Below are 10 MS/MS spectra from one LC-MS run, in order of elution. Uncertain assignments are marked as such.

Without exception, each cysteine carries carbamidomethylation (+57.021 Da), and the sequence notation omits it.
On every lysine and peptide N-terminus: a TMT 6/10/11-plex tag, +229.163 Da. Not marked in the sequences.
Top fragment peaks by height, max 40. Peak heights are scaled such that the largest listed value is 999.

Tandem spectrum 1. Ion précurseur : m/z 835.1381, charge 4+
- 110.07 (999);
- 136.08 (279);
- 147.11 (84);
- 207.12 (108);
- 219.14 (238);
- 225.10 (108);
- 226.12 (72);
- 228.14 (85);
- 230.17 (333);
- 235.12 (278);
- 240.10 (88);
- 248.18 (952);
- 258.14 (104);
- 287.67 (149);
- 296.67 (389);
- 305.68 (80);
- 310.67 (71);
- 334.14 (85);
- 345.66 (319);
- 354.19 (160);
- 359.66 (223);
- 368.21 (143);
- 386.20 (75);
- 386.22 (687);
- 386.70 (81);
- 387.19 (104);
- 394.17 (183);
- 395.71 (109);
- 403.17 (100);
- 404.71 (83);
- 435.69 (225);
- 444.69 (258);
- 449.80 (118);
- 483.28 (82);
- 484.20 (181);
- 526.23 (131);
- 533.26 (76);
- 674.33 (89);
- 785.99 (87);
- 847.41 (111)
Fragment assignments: 484.20 b2, 359.66 b4(2+), 403.17 b5(2+), 386.22 b2-H3PO4, 483.28 b3-H3PO4, 310.67 b4-H3PO4(2+), 354.19 b5-H3PO4(2+), 394.17 b5-H2O(2+), 404.71 b6-H3PO4(2+), 444.69 b6-H2O(2+), 526.23 b7-H2O(2+), 207.12 int(PH-CO), 225.10 int(HS), 235.12 int(PH), 258.14 int(GSI), 110.07 immonium H, 136.08 immonium Y, 230.17 intact tag
Candidates: {"SS[Phospho]PHSTYYMGQSSSGGSIHSNLEQEK with an M+1 precursor": 0.35, "S[Phospho]SPHSTYYMGQSSSGGSIHSNLEQEK with an M+1 precursor": 0.20, "other": 0.45}
Positional isomers that this scan does not fully resolve.

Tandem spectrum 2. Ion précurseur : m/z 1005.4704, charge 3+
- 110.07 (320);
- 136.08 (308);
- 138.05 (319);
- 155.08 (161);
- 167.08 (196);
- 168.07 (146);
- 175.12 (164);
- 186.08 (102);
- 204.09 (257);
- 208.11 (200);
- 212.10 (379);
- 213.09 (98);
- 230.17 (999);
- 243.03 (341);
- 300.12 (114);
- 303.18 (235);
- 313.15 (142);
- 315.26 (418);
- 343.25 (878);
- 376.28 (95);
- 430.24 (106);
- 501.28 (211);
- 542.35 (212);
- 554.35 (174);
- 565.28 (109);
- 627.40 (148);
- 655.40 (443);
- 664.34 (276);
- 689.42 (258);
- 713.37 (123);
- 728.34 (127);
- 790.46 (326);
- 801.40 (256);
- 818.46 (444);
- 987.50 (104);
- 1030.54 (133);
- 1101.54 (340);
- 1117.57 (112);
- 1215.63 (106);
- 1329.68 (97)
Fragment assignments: 175.12 y1, 565.28 y5, 728.34 y6, 343.25 b1, 554.35 b3, 655.40 b4, 818.46 b5, 1030.54 b7, 430.24 y4-CH4SO, 501.28 y5-CH4SO, 664.34 y6-CH4SO, 801.40 y7-CH4SO, 987.50 y9-CH4SO, 1101.54 y11-CH4SO, 315.26 a1, 627.40 a4, 790.46 a5, 212.10 int(GPG), 313.15 int(PNT), 110.07 immonium H, 136.08 immonium Y, 230.17 intact tag
Candidates: {"LPNTYPN[Deamidated]S[Phospho]SSPGPGGLGGSVHYATM[Oxidation]AR": 0.50, "LPNTYPNSSSPGPGGLGGS[Phospho]VHYATM[Oxidation]AR with an M+1 precursor": 0.10, "LPNTYPNSSS[Phospho]PGPGGLGGSVHYATM[Oxidation]AR with an M+1 precursor": 0.10, "LPNTYPNS[Phospho]SSPGPGGLGGSVHYATM[Oxidation]AR with an M+1 precursor": 0.05, "other": 0.25}
Protein's organism: Homo sapiens

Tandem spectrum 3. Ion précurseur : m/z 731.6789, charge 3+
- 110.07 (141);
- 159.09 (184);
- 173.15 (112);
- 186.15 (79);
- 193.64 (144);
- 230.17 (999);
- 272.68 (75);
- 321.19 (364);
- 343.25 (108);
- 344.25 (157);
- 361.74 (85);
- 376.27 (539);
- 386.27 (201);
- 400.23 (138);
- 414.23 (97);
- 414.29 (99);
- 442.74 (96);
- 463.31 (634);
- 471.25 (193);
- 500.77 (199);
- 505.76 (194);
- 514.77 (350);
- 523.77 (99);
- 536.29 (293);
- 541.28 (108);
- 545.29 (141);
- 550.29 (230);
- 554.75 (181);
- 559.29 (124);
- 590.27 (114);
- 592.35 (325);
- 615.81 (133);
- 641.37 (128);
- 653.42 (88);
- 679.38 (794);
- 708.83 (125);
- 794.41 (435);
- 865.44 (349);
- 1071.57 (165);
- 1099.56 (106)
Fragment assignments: 376.27 y1, 463.31 y2, 592.35 y3, 679.38 y4, 386.27 b1, 193.64 b1(2+), 641.37 b3-H3PO4, 321.19 b3-H3PO4(2+), 414.23 b4-H3PO4(2+), 442.74 b5-H3PO4(2+), 471.25 b6-H3PO4(2+), 514.77 b7-H3PO4(2+), 554.75 b7-H2O(2+), 1099.56 b8-H3PO4, 550.29 b8-H3PO4(2+), 590.27 b8-H2O(2+), 615.81 b9-H3PO4(2+), 159.09 immonium W, 230.17 intact tag
Candidates: {"RWS[Phospho]WGGSAMANSESK with an M+1 precursor": 0.80, "other": 0.20}

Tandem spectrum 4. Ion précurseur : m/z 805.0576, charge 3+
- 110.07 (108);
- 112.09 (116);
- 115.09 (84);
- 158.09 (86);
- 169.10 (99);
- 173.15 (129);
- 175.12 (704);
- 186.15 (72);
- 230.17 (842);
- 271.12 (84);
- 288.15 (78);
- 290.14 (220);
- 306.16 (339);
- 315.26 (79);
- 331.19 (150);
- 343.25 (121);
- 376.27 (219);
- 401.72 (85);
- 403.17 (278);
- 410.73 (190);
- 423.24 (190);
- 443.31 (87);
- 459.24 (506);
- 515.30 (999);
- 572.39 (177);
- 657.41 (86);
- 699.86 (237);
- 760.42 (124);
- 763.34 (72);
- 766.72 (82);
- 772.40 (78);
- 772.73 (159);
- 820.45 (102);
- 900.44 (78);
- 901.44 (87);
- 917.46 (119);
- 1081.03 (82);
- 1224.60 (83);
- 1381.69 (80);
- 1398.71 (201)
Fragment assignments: 175.12 y1, 290.14 y2, 343.25 b1, 515.30 b3, 401.72 b5(2+), 917.46 b6, 459.24 b6(2+), 158.09 y1-NH3, 1398.71 y10-H3PO4, 699.86 y10-H3PO4(2+), 900.44 b6-NH3, 315.26 a1, 772.40 p-H3PO4(3+), 288.15 int(MR), 403.17 int(DMR), 112.09 immonium R-NH3, 230.17 intact tag, 772.73 p-H3PO4(3+) M+1, 901.44 b6-NH3 M+1
Candidates: {"LGDMRN[Deamidated]S[Phospho]ATFKSFEDR": 0.85, "other": 0.15}
Formula: C95[13C]8H164N25[15N]2O35PS
Protein's organism: Homo sapiens
Order not fixed by the main ion series: G2-D3, M4-R5, S7-E14

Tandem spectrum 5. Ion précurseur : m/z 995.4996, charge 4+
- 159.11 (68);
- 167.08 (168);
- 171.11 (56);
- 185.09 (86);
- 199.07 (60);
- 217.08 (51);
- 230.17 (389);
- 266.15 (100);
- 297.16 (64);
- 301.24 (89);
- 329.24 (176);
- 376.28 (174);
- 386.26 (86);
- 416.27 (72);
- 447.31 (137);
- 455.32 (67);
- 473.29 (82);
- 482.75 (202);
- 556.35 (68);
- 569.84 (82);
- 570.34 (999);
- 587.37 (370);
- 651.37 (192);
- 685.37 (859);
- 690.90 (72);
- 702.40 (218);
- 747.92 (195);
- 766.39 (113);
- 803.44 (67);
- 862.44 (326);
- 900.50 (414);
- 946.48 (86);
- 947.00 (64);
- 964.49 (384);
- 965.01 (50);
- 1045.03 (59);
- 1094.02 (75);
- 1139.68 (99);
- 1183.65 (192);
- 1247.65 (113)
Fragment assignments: 376.28 y1, 447.31 y2, 651.37 y4, 766.39 y5, 964.49 y7, 482.75 y7(2+), 1247.65 y10, 329.24 b1, 416.27 b2, 473.29 b3, 570.34 b4, 685.37 b5, 1139.68 b7, 690.90 b10(2+), 747.92 b11(2+), 587.37 y4-CH4SO, 702.40 y5-CH4SO, 803.44 y6-CH4SO, 900.50 y7-CH4SO, 946.48 y7-H2O, 1183.65 y10-CH4SO, 862.44 b13-H3PO4(2+), 1094.02 b17-H2O(2+), 301.24 a1, 167.08 int(PS-H2O), 185.09 int(PS), 199.07 int(SE-H2O), 217.08 int(SE), 297.16 int(PAQ), 455.32 int(PK), 230.17 intact tag
Candidates: {"VSGPDPKPGSNCS[Phospho]PAQSVLSEVPSVPTN[Deamidated]GM[Oxidation]AK": 0.90}
Formula: C158[13C]12H280N40[15N]3O59PS2
Protein's organism: Homo sapiens
Order not fixed by the main ion series: P6-K7, P8-S10, C12-V22, P23-V25, P26-T27, G29-M30

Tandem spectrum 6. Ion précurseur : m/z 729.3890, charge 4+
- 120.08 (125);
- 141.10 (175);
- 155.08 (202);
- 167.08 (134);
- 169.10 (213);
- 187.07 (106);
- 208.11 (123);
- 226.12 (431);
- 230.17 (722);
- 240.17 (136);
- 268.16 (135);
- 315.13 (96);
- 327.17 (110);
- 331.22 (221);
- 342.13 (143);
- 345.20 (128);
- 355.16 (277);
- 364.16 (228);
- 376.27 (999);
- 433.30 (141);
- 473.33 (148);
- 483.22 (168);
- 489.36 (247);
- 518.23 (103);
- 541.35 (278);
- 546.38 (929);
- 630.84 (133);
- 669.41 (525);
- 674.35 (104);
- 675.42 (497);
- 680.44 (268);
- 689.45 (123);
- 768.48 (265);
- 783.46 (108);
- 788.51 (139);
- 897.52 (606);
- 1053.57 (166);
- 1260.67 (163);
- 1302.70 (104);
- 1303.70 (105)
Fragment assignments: 376.27 y1, 489.36 y2, 546.38 y3, 675.42 y4, 788.51 y5, 331.22 b1, 541.35 b3, 669.41 b4, 768.48 b5, 897.52 b6, 1053.57 b8-H3PO4, 141.10 int(PA-CO), 155.08 int(PG), 169.10 int(PA), 187.07 int(GE), 226.12 int(PQ), 268.16 int(PGL), 315.13 int(GEQ), 355.16 int(PAGE), 483.22 int(PAGEQ), 230.17 intact tag
Candidates: {"TPIQVESS[Phospho]PQPGLPAGEQLEGLK with an M+1 precursor": 0.80, "TPIQVES[Phospho]SPQPGLPAGEQLEGLK with an M+1 precursor": 0.15}
Positional isomers that this scan does not fully resolve.
Protein's organism: Homo sapiens

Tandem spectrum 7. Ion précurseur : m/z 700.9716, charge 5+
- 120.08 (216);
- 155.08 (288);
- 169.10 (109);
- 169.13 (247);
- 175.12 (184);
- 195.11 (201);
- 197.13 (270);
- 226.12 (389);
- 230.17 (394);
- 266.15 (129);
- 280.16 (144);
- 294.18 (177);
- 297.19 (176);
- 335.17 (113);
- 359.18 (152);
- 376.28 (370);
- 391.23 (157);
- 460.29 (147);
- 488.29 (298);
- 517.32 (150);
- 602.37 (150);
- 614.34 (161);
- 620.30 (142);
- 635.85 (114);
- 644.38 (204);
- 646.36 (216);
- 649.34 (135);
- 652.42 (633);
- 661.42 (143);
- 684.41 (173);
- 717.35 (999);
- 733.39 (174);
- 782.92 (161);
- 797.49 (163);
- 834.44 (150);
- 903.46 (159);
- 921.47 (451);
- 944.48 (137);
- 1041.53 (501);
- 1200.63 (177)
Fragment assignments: 175.12 y1, 620.30 y5, 717.35 y6, 359.18 y6(2+), 944.48 y9, 1041.53 y10, 517.32 b3, 646.36 b4, 834.44 b6, 921.47 b7, 903.46 b7-H2O, 1200.63 b10-H3PO4, 226.12 int(PGA), 266.15 int(PPA), 294.18 int(VPP), 391.23 int(VPPP), 488.29 int(PPPPV), 230.17 intact tag
Candidates: {"VSTETSSPLS[Phospho]PPAVPPPPVPVLPGAVPSQTER with an M+1 precursor": 0.85, "other": 0.15}
Formula: C151[13C]4H253N37[15N]O51P
Protein's organism: Homo sapiens
Order not fixed by the main ion series: V1-T3, T5-S6, P8-L22, G24-V26, S28-E31

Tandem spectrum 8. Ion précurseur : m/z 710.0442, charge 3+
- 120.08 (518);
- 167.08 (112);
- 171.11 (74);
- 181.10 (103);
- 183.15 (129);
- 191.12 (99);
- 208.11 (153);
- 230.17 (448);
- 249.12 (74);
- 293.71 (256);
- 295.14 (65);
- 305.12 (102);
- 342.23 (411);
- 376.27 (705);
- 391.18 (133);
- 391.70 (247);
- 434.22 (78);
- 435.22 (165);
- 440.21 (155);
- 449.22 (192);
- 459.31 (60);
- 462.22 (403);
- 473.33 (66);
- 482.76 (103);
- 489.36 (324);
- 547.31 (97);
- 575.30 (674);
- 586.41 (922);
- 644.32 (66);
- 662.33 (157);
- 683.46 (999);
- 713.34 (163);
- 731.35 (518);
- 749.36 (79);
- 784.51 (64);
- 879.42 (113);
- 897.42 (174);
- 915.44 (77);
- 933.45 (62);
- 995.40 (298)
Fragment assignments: 376.27 y1, 489.36 y2, 586.41 y3, 293.71 y3(2+), 683.46 y4, 342.23 y4(2+), 784.51 y5, 249.12 int(FT), 120.08 immonium F, 230.17 intact tag
Candidates: {"CALSS[Phospho]PSLAFTPPIK with an M+1 precursor": 0.50, "CALSSPS[Phospho]LAFTPPIK with an M+1 precursor": 0.10, "other": 0.40}
Positional isomers that this scan does not fully resolve.

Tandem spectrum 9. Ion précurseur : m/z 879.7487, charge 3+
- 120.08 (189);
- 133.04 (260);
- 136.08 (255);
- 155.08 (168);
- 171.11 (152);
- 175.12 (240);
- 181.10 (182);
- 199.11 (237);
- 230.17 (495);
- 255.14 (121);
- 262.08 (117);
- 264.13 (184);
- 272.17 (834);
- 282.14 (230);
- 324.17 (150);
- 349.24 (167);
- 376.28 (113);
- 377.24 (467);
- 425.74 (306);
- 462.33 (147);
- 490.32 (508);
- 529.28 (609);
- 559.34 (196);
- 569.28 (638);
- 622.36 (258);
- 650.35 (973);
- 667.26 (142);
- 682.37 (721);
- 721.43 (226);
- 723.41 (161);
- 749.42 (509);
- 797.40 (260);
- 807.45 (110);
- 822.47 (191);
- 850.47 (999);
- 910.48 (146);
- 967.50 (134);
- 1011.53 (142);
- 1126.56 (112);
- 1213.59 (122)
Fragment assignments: 175.12 y1, 272.17 y2, 377.24 b1, 490.32 b2, 650.35 b3, 749.42 b4, 850.47 b5, 255.14 y2-NH3, 349.24 a1, 462.33 a2, 622.36 a3, 721.43 a4, 822.47 a5, 171.11 int(TP-CO), 181.10 int(TP-H2O), 199.11 int(TP), 262.08 int(TC), 120.08 immonium F, 133.04 immonium C(cam), 230.17 intact tag
Candidates: {"FICVTPTTCSNTIDLPM[Oxidation]S[Phospho]PR with an M+2 precursor": 0.75, "other": 0.25}

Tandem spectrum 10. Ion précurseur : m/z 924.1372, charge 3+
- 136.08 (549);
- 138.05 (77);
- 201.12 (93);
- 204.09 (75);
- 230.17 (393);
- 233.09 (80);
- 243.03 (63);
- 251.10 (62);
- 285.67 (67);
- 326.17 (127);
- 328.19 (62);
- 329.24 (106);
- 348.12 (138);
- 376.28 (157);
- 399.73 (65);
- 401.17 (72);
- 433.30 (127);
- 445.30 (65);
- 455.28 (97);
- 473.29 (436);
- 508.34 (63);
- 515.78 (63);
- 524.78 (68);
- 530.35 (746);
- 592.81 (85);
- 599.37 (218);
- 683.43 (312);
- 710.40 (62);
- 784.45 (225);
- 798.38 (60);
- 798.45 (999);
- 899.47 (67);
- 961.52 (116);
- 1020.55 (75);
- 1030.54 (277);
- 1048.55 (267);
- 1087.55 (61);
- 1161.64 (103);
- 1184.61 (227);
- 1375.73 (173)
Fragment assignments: 376.28 y1, 433.30 y2, 530.35 y3, 329.24 b1, 473.29 b3, 683.43 b5, 798.45 b6, 961.52 b7, 1048.55 b8, 1161.64 b9, 1375.73 b11, 599.37 y4-H2O, 784.45 y6-H2O, 899.47 y7-H2O, 1087.55 y9-H3PO4, 1184.61 y10-H3PO4, 592.81 y10-H3PO4(2+), 455.28 b3-H2O, 1030.54 b8-H2O, 445.30 a3, 1020.55 a8, 201.12 int(SL), 233.09 int(YS-H2O), 251.10 int(YS), 326.17 int(PLD), 328.19 int(LVD), 136.08 immonium Y, 230.17 intact tag
Candidates: {"VGSPLDYSLVDLPS[Phospho]TN[Deamidated]GQSPGK": 0.65, "VGSPLDYSLVDLPSTNGQS[Phospho]PGK with an M+1 precursor": 0.25}
Protein's organism: Homo sapiens

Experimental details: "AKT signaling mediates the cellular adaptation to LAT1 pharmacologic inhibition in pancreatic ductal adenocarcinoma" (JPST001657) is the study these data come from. Species sampled: Homo sapiens. Digestion protease: trypsin. The mass spectrometer used for acquisition was Q Exactive.